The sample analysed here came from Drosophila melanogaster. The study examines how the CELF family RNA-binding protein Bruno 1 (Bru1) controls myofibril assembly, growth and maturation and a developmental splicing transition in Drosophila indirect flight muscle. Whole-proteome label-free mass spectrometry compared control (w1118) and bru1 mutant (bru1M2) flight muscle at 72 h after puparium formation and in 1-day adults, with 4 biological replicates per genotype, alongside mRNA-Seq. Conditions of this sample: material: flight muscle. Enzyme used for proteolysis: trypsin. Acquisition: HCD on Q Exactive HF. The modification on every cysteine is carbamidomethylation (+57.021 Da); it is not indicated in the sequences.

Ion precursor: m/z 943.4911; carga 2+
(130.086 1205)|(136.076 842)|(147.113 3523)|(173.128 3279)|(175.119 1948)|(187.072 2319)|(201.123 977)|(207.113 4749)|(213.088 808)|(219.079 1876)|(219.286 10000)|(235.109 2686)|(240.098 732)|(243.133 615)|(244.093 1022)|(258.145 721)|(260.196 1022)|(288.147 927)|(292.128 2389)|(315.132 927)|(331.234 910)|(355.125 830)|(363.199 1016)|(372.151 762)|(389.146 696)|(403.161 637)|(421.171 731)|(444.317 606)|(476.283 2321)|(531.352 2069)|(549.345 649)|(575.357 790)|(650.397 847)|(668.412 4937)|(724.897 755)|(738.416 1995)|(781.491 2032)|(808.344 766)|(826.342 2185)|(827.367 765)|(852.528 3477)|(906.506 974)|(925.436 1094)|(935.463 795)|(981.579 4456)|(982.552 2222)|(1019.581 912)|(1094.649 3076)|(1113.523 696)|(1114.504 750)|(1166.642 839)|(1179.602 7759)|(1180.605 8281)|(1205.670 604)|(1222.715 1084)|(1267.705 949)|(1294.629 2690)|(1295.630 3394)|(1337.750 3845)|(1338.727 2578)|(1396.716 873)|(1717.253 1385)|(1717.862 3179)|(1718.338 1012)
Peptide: SFGEQDQLEALHSLAIK 99%
Modifications: none
Formula: C83H132N22O28
Mass error: +5.0 ppm
Matched intensity: 38%
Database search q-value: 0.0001
Observed mass: 1884.968 Da
Stretches of unproven order: S1-F2
Annotated peaks:
- y1-17, 130.086
- y1, 147.113
- a2, 207.113
- b2, 235.109
- y2, 260.196
- b3, 292.128
- GEQ internal, 315.132
- y3, 331.234
- QDQ internal, 372.151
- b4-18, 403.161
- b4, 421.171
- y4, 444.317
- y5, 531.352
- y6-18, 650.397
- y6, 668.412
- y13-17^2, 724.897
- y7, 781.491
- y8, 852.528
- y9, 981.579
- y10, 1094.649
- y11-17, 1205.670
- y11, 1222.715
- y12, 1337.750
Likely co-fragmented peptide: HPASNFGDVSTFGNVDPTNEYVISTR [z=3] - y1 175.119, y3 363.199, y4 476.283, y6 738.416, b8 826.342, y10 1179.602, y11 1294.629